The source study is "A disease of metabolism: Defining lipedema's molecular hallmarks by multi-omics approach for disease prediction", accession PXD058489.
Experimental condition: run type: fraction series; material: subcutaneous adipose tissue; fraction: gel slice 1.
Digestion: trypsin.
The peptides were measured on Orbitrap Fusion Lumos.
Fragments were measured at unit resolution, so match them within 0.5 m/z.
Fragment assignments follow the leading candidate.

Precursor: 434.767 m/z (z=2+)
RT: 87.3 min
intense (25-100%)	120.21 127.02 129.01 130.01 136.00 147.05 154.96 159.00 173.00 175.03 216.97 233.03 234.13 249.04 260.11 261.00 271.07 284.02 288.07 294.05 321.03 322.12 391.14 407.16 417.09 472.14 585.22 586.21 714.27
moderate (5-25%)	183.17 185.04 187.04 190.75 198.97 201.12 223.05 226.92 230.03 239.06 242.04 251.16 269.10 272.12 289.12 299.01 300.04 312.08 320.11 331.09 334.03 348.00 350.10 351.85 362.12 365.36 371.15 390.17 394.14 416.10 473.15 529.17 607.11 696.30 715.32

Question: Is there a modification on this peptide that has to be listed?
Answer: None.

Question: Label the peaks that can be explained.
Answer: {"175.03": "y1", "288.07": "y2", "472.14": "y4", "585.22": "y5", "714.27": "y6", "154.96": "b2", "284.02": "b3", "696.30": "y6-H2O", "127.02": "a2", "473.15": "y4 isotope", "715.32": "y6 isotope"}

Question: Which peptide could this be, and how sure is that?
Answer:
- GPEIALLR (0.99)